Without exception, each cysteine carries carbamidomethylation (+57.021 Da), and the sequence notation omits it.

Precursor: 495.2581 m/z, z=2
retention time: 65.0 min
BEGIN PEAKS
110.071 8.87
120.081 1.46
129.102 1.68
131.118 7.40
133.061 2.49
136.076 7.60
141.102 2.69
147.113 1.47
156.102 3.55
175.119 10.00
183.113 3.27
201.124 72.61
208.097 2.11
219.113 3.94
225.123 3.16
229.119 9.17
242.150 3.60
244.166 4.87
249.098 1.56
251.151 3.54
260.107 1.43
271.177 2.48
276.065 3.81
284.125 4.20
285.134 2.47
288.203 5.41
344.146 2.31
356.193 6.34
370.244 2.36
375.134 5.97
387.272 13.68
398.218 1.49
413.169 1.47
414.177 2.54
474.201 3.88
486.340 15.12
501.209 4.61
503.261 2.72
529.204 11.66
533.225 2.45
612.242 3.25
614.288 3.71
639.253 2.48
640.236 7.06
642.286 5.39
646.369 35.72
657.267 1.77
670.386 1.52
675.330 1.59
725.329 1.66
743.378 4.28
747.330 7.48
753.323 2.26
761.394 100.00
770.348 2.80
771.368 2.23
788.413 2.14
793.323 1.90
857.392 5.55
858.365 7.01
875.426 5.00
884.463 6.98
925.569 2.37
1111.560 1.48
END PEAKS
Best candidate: DIDCVVIR
Confidence: very strong, 99%
Formula: C41H72N12O14S
Monoisotopic mass: 988.5012 Da
Error: +0.5 ppm
Share of listed intensity explained: 61%
Source protein: Isocitrate dehydrogenase [NAD] subunit, mitochondrial (g.29266, A0A1B6FXP9)
Position in protein: 154-161
Precursor neutral mass: 988.502 Da
Stretches of unproven order: D1-I2
Fragment assignments: y1 (175.12); a2 (201.12); b2 (229.12); int CV (260.11); y2-NH3 (271.18); int DC (276.07); y2 (288.20); b3 (344.15); y3-NH3 (370.24); int DCV (375.13); y3 (387.27); int DCVV (474.20); y4 (486.34); y5 (646.37); y6 (761.39)

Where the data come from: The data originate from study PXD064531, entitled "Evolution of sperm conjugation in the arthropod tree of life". Proteins were cut into peptides with trypsin. The instrument was Orbitrap Fusion Lumos.